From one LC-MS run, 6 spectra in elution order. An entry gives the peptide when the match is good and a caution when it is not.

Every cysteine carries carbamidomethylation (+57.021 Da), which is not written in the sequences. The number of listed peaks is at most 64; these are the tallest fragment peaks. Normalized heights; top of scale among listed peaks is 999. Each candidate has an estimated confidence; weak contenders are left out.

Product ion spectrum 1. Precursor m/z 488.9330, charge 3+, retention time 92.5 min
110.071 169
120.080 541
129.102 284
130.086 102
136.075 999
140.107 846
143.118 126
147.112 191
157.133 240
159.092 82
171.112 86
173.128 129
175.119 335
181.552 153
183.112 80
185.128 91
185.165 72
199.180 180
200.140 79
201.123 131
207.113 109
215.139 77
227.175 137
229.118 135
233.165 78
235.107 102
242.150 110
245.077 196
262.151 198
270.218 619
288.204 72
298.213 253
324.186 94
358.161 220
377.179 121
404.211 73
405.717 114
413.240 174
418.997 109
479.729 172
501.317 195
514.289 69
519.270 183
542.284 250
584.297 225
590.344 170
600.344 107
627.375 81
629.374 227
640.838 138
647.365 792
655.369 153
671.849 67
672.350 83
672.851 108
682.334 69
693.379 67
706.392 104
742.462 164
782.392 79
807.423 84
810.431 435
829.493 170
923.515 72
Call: K[Propionyl]LDELYGTWRK (80%) or [Propionyl]-KLDELYGTWRK (10%)
These differ only in where the modification sits.
Matched peaks, taking the likeliest candidate:
110.071 169 n/a
120.080 541 n/a
129.102 284 y1-H2O
130.086 102 y1-NH3
136.075 999 immonium Y
140.107 846 n/a
143.118 126 n/a
147.112 191 y1
157.133 240 a1
159.092 82 immonium W
171.112 86 n/a
173.128 129 n/a
175.119 335 n/a
181.552 153 n/a
183.112 80 n/a
185.128 91 n/a
185.165 72 n/a
199.180 180 n/a
200.140 79 n/a
201.123 131 int. LD-CO
207.113 109 n/a
215.139 77 n/a
227.175 137 n/a
229.118 135 int. LD
233.165 78 n/a
235.107 102 n/a
242.150 110 n/a
245.077 196 int. DE
262.151 198 n/a
270.218 619 a2
288.204 72 n/a
298.213 253 b2
324.186 94 y5^2
358.161 220 int. LDE
377.179 121 n/a
404.211 73 n/a
405.717 114 y6^2
413.240 174 b3
418.997 109 n/a
479.729 172 n/a
501.317 195 n/a
514.289 69 a4
519.270 183 n/a
542.284 250 b4
584.297 225 y9^2
590.344 170 y4
600.344 107 n/a
627.375 81 a5
629.374 227 n/a
640.838 138 y10^2
647.365 792 y5
655.369 153 b5
671.849 67 n/a
672.350 83 n/a
672.851 108 n/a
682.334 69 n/a
693.379 67 n/a
706.392 104 n/a
742.462 164 n/a
782.392 79 n/a
807.423 84 n/a
810.431 435 y6
829.493 170 n/a
923.515 72 y7

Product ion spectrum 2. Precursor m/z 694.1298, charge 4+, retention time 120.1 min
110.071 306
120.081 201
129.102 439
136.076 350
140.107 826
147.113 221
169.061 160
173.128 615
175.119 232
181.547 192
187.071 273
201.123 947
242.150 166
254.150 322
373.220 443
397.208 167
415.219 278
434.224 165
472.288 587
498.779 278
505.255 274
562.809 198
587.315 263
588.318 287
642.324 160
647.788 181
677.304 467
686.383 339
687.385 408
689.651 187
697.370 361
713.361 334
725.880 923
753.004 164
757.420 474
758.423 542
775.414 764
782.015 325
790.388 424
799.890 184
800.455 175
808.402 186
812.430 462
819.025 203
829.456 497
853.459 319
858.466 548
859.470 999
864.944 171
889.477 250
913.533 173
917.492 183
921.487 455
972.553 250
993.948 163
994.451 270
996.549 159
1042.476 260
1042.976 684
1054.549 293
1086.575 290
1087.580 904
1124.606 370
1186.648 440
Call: LYVHEAVK[Propionyl]AGVVGPELHEQLLSAEK isolated at M+1 (90%)
Matched peaks:
110.071 306 immonium H
120.081 201 n/a
129.102 439 y1-H2O
136.076 350 immonium Y
140.107 826 n/a
147.113 221 y1
169.061 160 n/a
173.128 615 n/a
175.119 232 n/a
181.547 192 n/a
187.071 273 n/a
201.123 947 n/a
242.150 166 n/a
254.150 322 int. VGP
373.220 443 n/a
397.208 167 int. GPEL
415.219 278 n/a
434.224 165 y4
472.288 587 n/a
498.779 278 b8^2
505.255 274 n/a
562.809 198 b10^2
587.315 263 n/a
588.318 287 n/a
642.324 160 b5
647.788 181 n/a
677.304 467 n/a
686.383 339 n/a
687.385 408 y19^3
689.651 187 n/a
697.370 361 y12^2
713.361 334 b6
725.880 923 y13^2
753.004 164 n/a
757.420 474 n/a
758.423 542 n/a
775.414 764 y14^2
782.015 325 n/a
790.388 424 n/a
799.890 184 n/a
800.455 175 n/a
808.402 186 n/a
812.430 462 b7
819.025 203 n/a
829.456 497 n/a
853.459 319 y16^2
858.466 548 n/a
859.470 999 n/a
864.944 171 n/a
889.477 250 n/a
913.533 173 n/a
917.492 183 y8
921.487 455 n/a
972.553 250 n/a
993.948 163 n/a
994.451 270 n/a
996.549 159 b8
1042.476 260 n/a
1042.976 684 n/a
1054.549 293 y9
1086.575 290 n/a
1087.580 904 n/a
1124.606 370 b10
1186.648 440 n/a

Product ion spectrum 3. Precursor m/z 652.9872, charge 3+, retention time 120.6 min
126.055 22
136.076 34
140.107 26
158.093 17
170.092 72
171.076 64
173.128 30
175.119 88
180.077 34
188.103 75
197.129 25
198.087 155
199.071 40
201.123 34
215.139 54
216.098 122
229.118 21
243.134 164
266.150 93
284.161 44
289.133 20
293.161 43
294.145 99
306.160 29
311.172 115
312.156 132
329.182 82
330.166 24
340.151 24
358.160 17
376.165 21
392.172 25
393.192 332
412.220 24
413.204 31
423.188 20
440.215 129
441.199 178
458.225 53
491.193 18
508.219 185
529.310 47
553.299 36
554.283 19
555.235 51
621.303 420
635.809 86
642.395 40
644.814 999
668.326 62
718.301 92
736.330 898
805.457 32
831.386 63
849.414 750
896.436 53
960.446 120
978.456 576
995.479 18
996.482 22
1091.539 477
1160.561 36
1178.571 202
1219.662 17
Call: QQGK[Propionyl]EVGETLLYYGCR (35%)
Matched peaks:
126.055 22 n/a
136.076 34 immonium Y
140.107 26 n/a
158.093 17 y1-NH3
170.092 72 n/a
171.076 64 n/a
173.128 30 n/a
175.119 88 y1
180.077 34 n/a
188.103 75 n/a
197.129 25 n/a
198.087 155 n/a
199.071 40 n/a
201.123 34 n/a
215.139 54 n/a
216.098 122 n/a
229.118 21 n/a
243.134 164 n/a
266.150 93 n/a
284.161 44 n/a
289.133 20 n/a
293.161 43 n/a
294.145 99 n/a
306.160 29 n/a
311.172 115 n/a
312.156 132 n/a
329.182 82 n/a
330.166 24 n/a
340.151 24 n/a
358.160 17 n/a
376.165 21 n/a
392.172 25 y3
393.192 332 n/a
412.220 24 n/a
413.204 31 n/a
423.188 20 n/a
440.215 129 n/a
441.199 178 n/a
458.225 53 n/a
491.193 18 n/a
508.219 185 n/a
529.310 47 n/a
553.299 36 n/a
554.283 19 n/a
555.235 51 y4
621.303 420 n/a
635.809 86 n/a
642.395 40 n/a
644.814 999 n/a
668.326 62 n/a
718.301 92 y5
736.330 898 n/a
805.457 32 n/a
831.386 63 y6
849.414 750 n/a
896.436 53 n/a
960.446 120 n/a
978.456 576 n/a
995.479 18 b9-H2O
996.482 22 b9-H2O iso1
1091.539 477 n/a
1160.561 36 n/a
1178.571 202 n/a
1219.662 17 n/a

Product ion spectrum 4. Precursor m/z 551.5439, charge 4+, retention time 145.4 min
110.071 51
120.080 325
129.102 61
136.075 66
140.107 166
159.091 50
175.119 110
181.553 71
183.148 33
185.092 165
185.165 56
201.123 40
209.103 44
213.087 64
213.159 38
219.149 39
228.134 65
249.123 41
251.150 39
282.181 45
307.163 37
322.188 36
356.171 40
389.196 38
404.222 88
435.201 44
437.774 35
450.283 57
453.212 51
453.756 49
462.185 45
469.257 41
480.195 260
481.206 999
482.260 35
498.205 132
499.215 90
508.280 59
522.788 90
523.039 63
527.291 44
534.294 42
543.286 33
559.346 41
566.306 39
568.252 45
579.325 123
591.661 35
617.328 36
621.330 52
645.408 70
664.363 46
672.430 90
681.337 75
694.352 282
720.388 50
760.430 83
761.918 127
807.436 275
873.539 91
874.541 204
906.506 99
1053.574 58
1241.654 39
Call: DPFAHLPK[Propionyl]STFVLDEFKR (90%)
Matched peaks:
110.071 51 immonium H
120.080 325 immonium F
129.102 61 n/a
136.075 66 n/a
140.107 166 n/a
159.091 50 n/a
175.119 110 y1
181.553 71 n/a
183.148 33 n/a
185.092 165 a2
185.165 56 n/a
201.123 40 n/a
209.103 44 n/a
213.087 64 b2
213.159 38 n/a
219.149 39 n/a
228.134 65 n/a
249.123 41 n/a
251.150 39 n/a
282.181 45 n/a
307.163 37 n/a
322.188 36 int. AHL
356.171 40 int. FAH
389.196 38 n/a
404.222 88 y6^2
435.201 44 n/a
437.774 35 n/a
450.283 57 y3
453.212 51 n/a
453.756 49 y7^2
462.185 45 n/a
469.257 41 int. FAHL
480.195 260 n/a
481.206 999 n/a
482.260 35 n/a
498.205 132 n/a
499.215 90 n/a
508.280 59 y12^3
522.788 90 y17^4
523.039 63 y17^4 iso1
527.291 44 y8^2
534.294 42 n/a
543.286 33 n/a
559.346 41 n/a
566.306 39 int. PFAHL
568.252 45 b5
579.325 123 y4
591.661 35 y14^3
617.328 36 int. PK[Propionyl]STF
621.330 52 y10^2
645.408 70 n/a
664.363 46 y16^3
672.430 90 n/a
681.337 75 b6
694.352 282 y5
720.388 50 n/a
760.430 83 n/a
761.918 127 y12^2
807.436 275 y6
873.539 91 n/a
874.541 204 n/a
906.506 99 y7
1053.574 58 y8
1241.654 39 y10

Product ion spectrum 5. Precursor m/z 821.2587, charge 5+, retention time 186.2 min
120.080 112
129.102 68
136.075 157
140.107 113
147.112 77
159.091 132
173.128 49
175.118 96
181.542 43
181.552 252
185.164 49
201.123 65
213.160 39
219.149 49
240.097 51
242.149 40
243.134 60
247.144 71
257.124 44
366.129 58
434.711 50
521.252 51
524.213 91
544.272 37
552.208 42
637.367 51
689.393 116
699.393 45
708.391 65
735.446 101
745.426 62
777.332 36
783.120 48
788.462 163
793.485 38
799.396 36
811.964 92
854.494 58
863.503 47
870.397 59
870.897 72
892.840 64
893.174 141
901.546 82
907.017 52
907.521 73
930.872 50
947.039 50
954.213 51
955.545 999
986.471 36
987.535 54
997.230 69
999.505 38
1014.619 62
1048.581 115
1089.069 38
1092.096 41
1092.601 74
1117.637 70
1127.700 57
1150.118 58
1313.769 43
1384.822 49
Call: K[Propionyl]EGNASGVSLLEALDTILPPTRPTDKPLRLPLQDVYK isolated at M+1 (40%)
Matched peaks:
120.080 112 n/a
129.102 68 y1-H2O
136.075 157 immonium Y
140.107 113 n/a
147.112 77 y1
159.091 132 n/a
173.128 49 n/a
175.118 96 n/a
181.542 43 n/a
181.552 252 n/a
185.164 49 n/a
201.123 65 n/a
213.160 39 n/a
219.149 49 n/a
240.097 51 n/a
242.149 40 n/a
243.134 60 n/a
247.144 71 n/a
257.124 44 n/a
366.129 58 n/a
434.711 50 b9-H2O^2
521.252 51 n/a
524.213 91 n/a
544.272 37 n/a
552.208 42 n/a
637.367 51 n/a
689.393 116 n/a
699.393 45 n/a
708.391 65 n/a
735.446 101 y12^2
745.426 62 y19^3
777.332 36 n/a
783.120 48 y20^3
788.462 163 n/a
793.485 38 n/a
799.396 36 b8
811.964 92 n/a
854.494 58 y22^3
863.503 47 n/a
870.397 59 n/a
870.897 72 n/a
892.840 64 y23^3
893.174 141 y23^3 iso1
901.546 82 n/a
907.017 52 n/a
907.521 73 n/a
930.872 50 n/a
947.039 50 n/a
954.213 51 y25^3
955.545 999 n/a
986.471 36 n/a
987.535 54 n/a
997.230 69 y26^3
999.505 38 b10
1014.619 62 n/a
1048.581 115 n/a
1089.069 38 n/a
1092.096 41 n/a
1092.601 74 n/a
1117.637 70 y19^2
1127.700 57 n/a
1150.118 58 n/a
1313.769 43 n/a
1384.822 49 n/a

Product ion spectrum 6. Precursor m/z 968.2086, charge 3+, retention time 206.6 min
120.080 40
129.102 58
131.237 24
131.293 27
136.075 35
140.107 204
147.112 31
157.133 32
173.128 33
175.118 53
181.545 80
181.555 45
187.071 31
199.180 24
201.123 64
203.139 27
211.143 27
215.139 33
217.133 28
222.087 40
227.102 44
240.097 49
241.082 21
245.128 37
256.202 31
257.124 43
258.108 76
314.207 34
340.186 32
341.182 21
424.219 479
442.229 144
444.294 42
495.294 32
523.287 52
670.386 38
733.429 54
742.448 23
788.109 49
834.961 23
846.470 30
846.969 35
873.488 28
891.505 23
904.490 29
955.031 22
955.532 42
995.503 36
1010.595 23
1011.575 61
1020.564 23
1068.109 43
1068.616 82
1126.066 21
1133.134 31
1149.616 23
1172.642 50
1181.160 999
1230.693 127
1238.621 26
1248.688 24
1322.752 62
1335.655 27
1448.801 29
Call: EQK[Propionyl]VPEILQLSDALRDNILPELGVR isolated at M+1 (40%)
Matched peaks:
120.080 40 n/a
129.102 58 n/a
131.237 24 n/a
131.293 27 n/a
136.075 35 n/a
140.107 204 n/a
147.112 31 n/a
157.133 32 n/a
173.128 33 int. LS-CO
175.118 53 y1
181.545 80 n/a
181.555 45 n/a
187.071 31 int. DA
199.180 24 n/a
201.123 64 int. LS
203.139 27 n/a
211.143 27 int. LP
215.139 33 n/a
217.133 28 n/a
222.087 40 n/a
227.102 44 int. PE
240.097 49 b2-H2O
241.082 21 b2-NH3
245.128 37 n/a
256.202 31 n/a
257.124 43 n/a
258.108 76 b2
314.207 34 n/a
340.186 32 int. PEI
341.182 21 n/a
424.219 479 b3-H2O
442.229 144 b3
444.294 42 y4
495.294 32 n/a
523.287 52 b4-H2O
670.386 38 y6
733.429 54 y13^2
742.448 23 n/a
788.109 49 n/a
834.961 23 n/a
846.470 30 n/a
846.969 35 n/a
873.488 28 n/a
891.505 23 n/a
904.490 29 n/a
955.031 22 y17^2
955.532 42 y17^2 iso1
995.503 36 n/a
1010.595 23 y9
1011.575 61 y18^2
1020.564 23 n/a
1068.109 43 y19^2
1068.616 82 y19^2 iso1
1126.066 21 n/a
1133.134 31 n/a
1149.616 23 n/a
1172.642 50 y21-NH3^2
1181.160 999 y21^2
1230.693 127 y22^2
1238.621 26 n/a
1248.688 24 n/a
1322.752 62 y23^2
1335.655 27 n/a
1448.801 29 y13-NH3

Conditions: Organisms in this study: Escherichia coli and Homo sapiens. Sample details: strain: A549; material: cells; treatment: 4% formaldehyde fixation; dose: 1 mM labeling reagent; time: 30 min labeling; medium: Ham's F-12K with 10% FBS. Proteins were digested with trypsin. Fragmentation: HCD; instrument: Orbitrap Eclipse.